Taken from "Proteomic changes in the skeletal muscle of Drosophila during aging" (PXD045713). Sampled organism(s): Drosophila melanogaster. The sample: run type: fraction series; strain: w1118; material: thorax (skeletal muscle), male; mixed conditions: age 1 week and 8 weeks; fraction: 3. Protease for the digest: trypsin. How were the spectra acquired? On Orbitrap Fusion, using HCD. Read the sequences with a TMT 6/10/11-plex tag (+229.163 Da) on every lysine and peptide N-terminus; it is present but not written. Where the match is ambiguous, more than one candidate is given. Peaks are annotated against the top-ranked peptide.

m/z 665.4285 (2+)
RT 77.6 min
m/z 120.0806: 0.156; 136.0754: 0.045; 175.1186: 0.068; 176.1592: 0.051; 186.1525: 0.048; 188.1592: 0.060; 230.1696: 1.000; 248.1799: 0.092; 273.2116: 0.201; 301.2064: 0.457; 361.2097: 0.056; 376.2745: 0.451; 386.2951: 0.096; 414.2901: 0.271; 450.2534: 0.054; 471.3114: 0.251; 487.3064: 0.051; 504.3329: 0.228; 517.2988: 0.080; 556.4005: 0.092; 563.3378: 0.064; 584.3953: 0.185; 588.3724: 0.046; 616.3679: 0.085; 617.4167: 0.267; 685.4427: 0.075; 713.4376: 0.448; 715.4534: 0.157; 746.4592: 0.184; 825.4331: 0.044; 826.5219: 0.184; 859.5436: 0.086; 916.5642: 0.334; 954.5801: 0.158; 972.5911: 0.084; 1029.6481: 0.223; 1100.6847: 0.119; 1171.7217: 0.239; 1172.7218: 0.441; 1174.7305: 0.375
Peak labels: 376.2745 -> y1, 504.3329 -> y2, 617.4167 -> y3, 746.4592 -> y4, 859.5436 -> y5, 916.5642 -> y6, 1029.6481 -> y7, 301.2064 -> b1, 414.2901 -> b2, 471.3114 -> b3, 584.3953 -> b4, 713.4376 -> b5, 826.5219 -> b6, 954.5801 -> b7, 487.3064 -> y2-NH3, 273.2116 -> a1, 386.2951 -> a2, 556.4005 -> a4, 685.4427 -> a5, 230.1696 -> cleaved tag
Likeliest peptide: ALGLELQK, very high, 99%
Modified residues: only the fixed ones | Calculated monoisotopic mass: 1328.8433 Da | Matched intensity: 69% | Cleavages seen: 7 of 7 | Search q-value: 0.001 | Neutral mass: 1328.842 Da | Order not shown by the fragments: none